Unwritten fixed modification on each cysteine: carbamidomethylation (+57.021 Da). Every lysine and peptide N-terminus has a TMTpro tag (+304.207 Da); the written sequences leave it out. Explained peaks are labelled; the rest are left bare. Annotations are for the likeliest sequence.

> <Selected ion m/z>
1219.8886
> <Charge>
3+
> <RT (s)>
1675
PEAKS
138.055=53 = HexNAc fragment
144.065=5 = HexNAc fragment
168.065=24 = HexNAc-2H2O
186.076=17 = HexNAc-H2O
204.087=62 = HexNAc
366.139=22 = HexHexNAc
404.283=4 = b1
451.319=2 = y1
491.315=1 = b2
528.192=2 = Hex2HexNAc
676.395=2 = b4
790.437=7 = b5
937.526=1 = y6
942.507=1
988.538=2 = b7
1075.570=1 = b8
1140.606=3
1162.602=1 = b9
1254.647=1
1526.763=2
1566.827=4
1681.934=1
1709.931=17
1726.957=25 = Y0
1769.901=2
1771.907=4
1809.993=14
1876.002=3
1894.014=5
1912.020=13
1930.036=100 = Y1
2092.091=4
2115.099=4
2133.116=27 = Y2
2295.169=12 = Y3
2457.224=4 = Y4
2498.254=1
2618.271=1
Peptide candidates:
1. VSGQNPTSSNK plus an N-glycan near 1931 Da; its composition is open | strong
Precursor neutral mass: 3656.644 Da

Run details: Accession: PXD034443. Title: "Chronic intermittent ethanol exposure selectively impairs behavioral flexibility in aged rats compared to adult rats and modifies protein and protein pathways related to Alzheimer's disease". Taxonomy: Rattus norvegicus. The digesting enzyme was trypsin. The instrument used was Q Exactive HF.